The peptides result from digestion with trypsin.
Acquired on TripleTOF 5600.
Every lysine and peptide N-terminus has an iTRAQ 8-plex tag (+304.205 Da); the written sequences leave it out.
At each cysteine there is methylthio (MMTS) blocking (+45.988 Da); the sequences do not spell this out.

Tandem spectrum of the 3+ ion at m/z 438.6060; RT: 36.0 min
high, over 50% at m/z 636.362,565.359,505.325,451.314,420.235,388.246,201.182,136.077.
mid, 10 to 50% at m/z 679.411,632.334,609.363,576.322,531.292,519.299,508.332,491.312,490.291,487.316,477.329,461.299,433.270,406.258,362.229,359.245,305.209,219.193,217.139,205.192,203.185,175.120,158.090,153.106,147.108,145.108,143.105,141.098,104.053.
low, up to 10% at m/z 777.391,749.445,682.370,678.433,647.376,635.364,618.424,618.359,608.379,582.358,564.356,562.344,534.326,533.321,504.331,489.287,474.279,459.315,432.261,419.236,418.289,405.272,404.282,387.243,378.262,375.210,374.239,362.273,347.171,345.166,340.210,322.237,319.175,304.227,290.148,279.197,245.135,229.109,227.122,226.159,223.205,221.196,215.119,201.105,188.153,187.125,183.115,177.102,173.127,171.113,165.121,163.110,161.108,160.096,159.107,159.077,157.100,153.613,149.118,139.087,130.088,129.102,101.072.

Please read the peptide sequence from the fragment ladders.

The precursor m/z of 438.6060 at charge 3+ translates to a neutral mass of 1312.796 Da.

y ladder from the C-terminus, baseline water + proton = 19.018:
y1 451.314: +432.296 = K(+304.21)
y2 508.332: +57.018 = G
y3 565.359: +57.027 = G
y4 678.433: +113.074 = L/I
Whole peptide (MH+) minus the last y ion: 635.37 = a gap of unknown composition

The b ions, taken from the N-terminus, build up from a proton (1.007):
b1 406.258: +405.251 = T with the terminal +304.21
b2 505.325: +99.067 = V
b3 636.362: +131.037 = M
b4 749.445: +113.083 = L/I
(MH+ - H2O) less the final b ion: 546.35 = possibly K(+304.21) + N (order not shown)

Spectrum assigned to TVMIGGK (calc. 1312.800 Da). The masses do not tell L from I, so that choice is not read from the ladders.

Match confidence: 99%
Matched peaks:
imm M	104.053
y1 2+	226.159
whole tag	305.209
a1	378.262
b1	406.258
y1	451.314
a2	477.329
b2-H2O	487.316
y2-NH3	491.312
b2	505.325
y2	508.332
y3	565.359
a3	608.379
b3-H2O	618.359
b3	636.362
y4	678.433
b4	749.445